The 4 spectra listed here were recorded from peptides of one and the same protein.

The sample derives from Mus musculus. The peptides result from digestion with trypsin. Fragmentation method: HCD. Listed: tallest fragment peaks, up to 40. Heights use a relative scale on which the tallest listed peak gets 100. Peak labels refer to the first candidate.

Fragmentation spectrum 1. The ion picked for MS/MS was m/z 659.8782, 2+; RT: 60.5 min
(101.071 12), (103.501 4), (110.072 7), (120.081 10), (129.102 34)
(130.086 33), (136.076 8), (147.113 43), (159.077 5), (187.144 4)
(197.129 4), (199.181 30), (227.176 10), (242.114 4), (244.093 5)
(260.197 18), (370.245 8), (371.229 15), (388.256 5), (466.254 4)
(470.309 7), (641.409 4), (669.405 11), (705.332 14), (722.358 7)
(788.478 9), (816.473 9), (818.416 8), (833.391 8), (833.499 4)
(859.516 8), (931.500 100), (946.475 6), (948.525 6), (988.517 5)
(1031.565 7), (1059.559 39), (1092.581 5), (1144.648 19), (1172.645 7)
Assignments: Imm-Q = 101.071, Imm-F = 120.081, y1-H2O+ = 129.102, y1-NH3+ = 130.086, y1+ = 147.113, a2+ = 199.181, b2+ = 227.176, internal-DQ = 244.093, y2+ = 260.197, y3-H2O+ = 370.245, y3-NH3+ = 371.229, y3+ = 388.256, b8++ = 466.254, b4+ = 470.309, a6+ = 641.409, b6+ = 669.405, a7+ = 788.478, b7+ = 816.473, b8+ = 931.500, y8-NH3+ = 988.517, a9+ = 1031.565, b9+ = 1059.559, y9+ = 1092.581, a10+ = 1144.648, b10+ = 1172.645
Sequences that fit:
* ILSRAQFDQLK | almost certain, 99%

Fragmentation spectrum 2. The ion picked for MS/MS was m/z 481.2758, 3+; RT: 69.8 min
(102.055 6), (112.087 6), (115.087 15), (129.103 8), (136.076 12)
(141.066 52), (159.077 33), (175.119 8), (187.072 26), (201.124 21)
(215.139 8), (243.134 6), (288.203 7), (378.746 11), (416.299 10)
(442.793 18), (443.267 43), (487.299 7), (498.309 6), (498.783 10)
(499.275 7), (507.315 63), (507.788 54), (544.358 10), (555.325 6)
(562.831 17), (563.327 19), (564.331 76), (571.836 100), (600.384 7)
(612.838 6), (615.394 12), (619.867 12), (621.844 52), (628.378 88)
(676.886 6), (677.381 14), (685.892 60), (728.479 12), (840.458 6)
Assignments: Imm-E = 102.055, Imm-R-NH3 = 112.087, y1-H2O+ = 129.103, a2+ = 159.077, b2+ = 187.072, internal-IE-CO = 215.139, internal-IE = 243.134, y3+ = 416.299, y7++ = 442.793, y8-H2O++ = 498.309, y8++ = 507.315, y4+ = 544.358, y9-H2O++ = 562.831, y9-NH3++ = 563.327, y9++ = 571.836, y5+ = 615.394, y10-NH3++ = 619.867, y10++ = 628.378, y11-H2O++ = 676.886, y11-NH3++ = 677.381, y11++ = 685.892, y6+ = 728.479
Sequences that fit:
* ADIEERLAQLRK | almost certain, 99%

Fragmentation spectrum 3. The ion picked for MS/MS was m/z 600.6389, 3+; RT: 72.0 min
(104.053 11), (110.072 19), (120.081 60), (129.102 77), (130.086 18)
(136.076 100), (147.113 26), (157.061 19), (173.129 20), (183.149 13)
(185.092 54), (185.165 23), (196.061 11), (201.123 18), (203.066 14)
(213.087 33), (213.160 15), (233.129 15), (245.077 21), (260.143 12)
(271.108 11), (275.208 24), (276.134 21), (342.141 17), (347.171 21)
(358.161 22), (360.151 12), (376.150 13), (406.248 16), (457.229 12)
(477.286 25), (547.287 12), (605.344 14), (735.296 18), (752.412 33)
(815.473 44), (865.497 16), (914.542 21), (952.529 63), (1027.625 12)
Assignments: Imm-M = 104.053, Imm-F = 120.081, y1-H2O+ = 129.102, y1-NH3+ = 130.086, Imm-Y = 136.076, y1+ = 147.113, internal-IS-CO = 173.129, a2+ = 185.092, internal-IS = 201.123, b2+ = 213.087, internal-MK = 260.143, y2+ = 275.208, internal-FQ = 276.134, internal-FQA = 347.171, internal-SGNT = 360.151, b3+ = 376.150, y3+ = 406.248, y4+ = 477.286, y5+ = 605.344, b7+ = 735.296, y6+ = 752.412, y7+ = 865.497, y8+ = 952.529
Sequences that fit:
* DPYSGNTISLFQAMKK | almost certain, 99%

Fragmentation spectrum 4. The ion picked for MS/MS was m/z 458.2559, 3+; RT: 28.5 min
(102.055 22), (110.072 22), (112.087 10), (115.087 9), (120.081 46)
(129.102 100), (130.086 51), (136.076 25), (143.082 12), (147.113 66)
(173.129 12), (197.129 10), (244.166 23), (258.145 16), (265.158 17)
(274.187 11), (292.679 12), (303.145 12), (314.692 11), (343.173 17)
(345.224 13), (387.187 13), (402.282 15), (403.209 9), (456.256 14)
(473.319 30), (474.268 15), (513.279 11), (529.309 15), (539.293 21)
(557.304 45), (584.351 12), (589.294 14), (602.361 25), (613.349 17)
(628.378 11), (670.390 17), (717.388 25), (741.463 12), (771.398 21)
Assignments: Imm-E = 102.055, Imm-R-NH3 = 112.087, y1-H2O+ = 129.102, y1-NH3+ = 130.086, y1+ = 147.113, y5-H2O++ = 292.679, b3+ = 343.173, y3+ = 402.282, b4+ = 456.256, y4+ = 473.319, a5+ = 529.309, b5-H2O+ = 539.293, b5+ = 557.304, y5-H2O+ = 584.351, y5+ = 602.361, y6+ = 717.388, b7+ = 771.398
Sequences that fit:
* GERLTVDEAVRK | almost certain, 99%

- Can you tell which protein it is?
  Plectin (Plec, Q9QXS1).